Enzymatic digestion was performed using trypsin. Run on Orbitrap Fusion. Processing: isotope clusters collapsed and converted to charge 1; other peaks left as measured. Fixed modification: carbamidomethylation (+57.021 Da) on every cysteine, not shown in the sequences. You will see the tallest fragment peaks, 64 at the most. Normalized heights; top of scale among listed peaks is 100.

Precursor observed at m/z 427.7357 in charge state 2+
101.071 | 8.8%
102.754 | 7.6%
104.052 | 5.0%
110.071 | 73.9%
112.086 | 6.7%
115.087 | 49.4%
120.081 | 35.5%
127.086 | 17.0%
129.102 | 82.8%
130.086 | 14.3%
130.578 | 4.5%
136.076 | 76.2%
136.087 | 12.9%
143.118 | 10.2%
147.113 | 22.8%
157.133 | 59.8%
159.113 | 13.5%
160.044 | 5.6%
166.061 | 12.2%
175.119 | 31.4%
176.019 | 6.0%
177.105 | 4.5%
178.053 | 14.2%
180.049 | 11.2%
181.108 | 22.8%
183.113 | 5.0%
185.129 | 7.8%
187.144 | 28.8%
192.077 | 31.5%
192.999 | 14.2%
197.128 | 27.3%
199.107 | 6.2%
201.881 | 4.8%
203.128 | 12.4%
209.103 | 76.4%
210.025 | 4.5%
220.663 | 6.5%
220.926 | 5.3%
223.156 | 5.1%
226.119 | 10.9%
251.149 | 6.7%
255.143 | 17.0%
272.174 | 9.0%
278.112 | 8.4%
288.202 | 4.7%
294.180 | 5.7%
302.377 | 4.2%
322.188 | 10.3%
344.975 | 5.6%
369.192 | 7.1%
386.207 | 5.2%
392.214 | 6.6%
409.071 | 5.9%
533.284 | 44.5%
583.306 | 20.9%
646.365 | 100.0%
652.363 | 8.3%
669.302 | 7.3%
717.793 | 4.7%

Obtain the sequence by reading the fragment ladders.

The precursor at m/z 427.7357 with charge 2+ has a neutral mass of 853.457 Da.

From the C-terminus, the y series, with water plus one proton (19.018) as its origin:
y1 175.119: +156.101 = R
y2 272.174: +97.055 = P
y3 386.207: +114.033 = N
y4 533.284: +147.077 = F
y5 646.365: +113.081 = L/I
Delta (MH+ - last y): 208.10 = possibly A + H

b ladder (N-terminus first), start = proton (1.007):
b2 209.103: +208.096 = possibly A + H
b3 322.188: +113.085 = L/I
b5 583.306: +261.118 = possibly F + N
How far from the last b ion to MH+ minus water? 253.15 = possibly P + R

So far the sequence reads <208.096>LFNPR, with masses in place of the unread parts. Read L as L or I.

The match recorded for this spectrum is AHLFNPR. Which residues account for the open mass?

The gap of 208.096 is AH, calculated 208.096.
Peptide mass: 853.456 Da (calculated).

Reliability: 99%
Fragment ions:
175.119: y1
272.174: y2
386.207: y3
533.284: y4
646.365: y5
392.214: y6++
209.103: b2
322.188: b3
583.306: b5
255.143: y2-NH3
369.192: y3-NH3
181.108: a2
223.156: int(HL-CO)
251.149: int(HL)
110.071: immonium H
112.086: immonium R-NH3
120.081: immonium F